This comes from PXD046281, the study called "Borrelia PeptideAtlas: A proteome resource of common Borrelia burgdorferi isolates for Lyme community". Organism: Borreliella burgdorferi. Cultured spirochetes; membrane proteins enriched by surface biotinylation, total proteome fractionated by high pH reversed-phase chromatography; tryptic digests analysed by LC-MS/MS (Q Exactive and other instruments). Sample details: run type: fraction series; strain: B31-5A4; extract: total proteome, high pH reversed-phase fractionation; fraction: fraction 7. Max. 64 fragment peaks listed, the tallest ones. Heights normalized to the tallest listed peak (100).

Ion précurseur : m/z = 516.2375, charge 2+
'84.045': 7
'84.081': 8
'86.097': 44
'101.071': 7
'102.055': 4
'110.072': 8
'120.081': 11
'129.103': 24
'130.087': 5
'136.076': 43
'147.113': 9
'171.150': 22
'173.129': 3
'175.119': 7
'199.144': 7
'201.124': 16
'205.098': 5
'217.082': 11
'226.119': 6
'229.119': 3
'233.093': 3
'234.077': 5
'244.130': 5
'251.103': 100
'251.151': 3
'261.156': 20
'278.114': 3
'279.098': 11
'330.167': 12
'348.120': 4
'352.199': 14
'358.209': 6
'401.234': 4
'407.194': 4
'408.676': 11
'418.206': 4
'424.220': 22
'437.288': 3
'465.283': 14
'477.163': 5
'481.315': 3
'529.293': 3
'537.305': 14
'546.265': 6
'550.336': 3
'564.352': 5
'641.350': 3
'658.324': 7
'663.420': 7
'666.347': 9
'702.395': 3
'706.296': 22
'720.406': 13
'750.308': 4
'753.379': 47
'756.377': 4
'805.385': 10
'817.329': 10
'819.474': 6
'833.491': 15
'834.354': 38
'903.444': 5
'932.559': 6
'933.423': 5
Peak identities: 84.05 = imm(E-H2O), 84.08 = imm(K-NH3), 86.10 = imm(L/I), 102.06 = imm(E), 129.10 = y1-H2O, 130.09 = y1-NH3, 136.08 = imm(Y), 147.11 = y1, 217.08 = internal SE, 244.13 = y2-NH3, 251.10 = a2, 261.16 = y2, 278.11 = internal YN, 279.10 = b2, 330.17 = internal SEI, 348.12 = b3-H2O, 407.19 = y3-NH3, 424.22 = y3, 477.16 = b4-H2O, 537.31 = y4, 666.35 = y5, 753.38 = y6
Peptide call: N[Deamidated]YSEIYNK
Estimated probability: 99%
Chemical formula: C46H66N10O17
Calculated mass: 1030.4607 Da
Share of listed intensity explained: 55%
Measured neutral mass: 1030.460 Da
Residues whose order the peaks leave open: N1-Y2